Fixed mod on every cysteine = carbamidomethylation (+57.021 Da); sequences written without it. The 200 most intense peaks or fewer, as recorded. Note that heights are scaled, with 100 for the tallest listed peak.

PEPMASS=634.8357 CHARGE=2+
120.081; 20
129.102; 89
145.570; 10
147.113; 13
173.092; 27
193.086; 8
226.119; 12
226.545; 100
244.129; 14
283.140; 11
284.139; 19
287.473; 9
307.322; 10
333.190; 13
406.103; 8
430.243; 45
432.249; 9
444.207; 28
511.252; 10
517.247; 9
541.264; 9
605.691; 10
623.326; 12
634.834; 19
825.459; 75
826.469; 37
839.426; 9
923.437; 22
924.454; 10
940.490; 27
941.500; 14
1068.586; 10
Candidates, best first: {"AEKDPANLPWK": "secure, 99%"}
Modified residues: none | Theoretical neutral mass: 1267.6561 Da | Share of listed intensity explained: 59% | Protein match: Glyceraldehyde-3-phosphate dehydrogenase (SAMN02745226_01588, A0A1M7T5U4) | Species: Fervidobacterium gondwanense
Peak identities:
147.11  y1
333.19  y2
430.24  y3
825.46  y7
940.49  y8
1068.59  y9
444.21  b4
541.26  b5
839.43  b8
129.10  y1-H2O
173.09  a2
634.83  precursor++
283.14  internal-PAN
826.47  y7 isotope
941.50  y8 isotope

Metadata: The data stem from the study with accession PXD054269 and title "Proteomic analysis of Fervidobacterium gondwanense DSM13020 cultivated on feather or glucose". The origin of the sample is Fervidobacterium gondwanense DSM 13020. The study asks which enzymes thermophilic Fervidobacterium strains use to degrade feather keratin, comparing cells grown on chicken feather or glucose as sole carbon source. This dataset covers the non-keratinolytic strain F. gondwanense DSM 13020, used as a negative control, with both cellular proteome and exoproteome analysed by label-free shotgun proteomics. The sample: strain: DSM 13020; genome: CP126501. For digestion, trypsin was used. Measured on Orbitrap Exploris 480.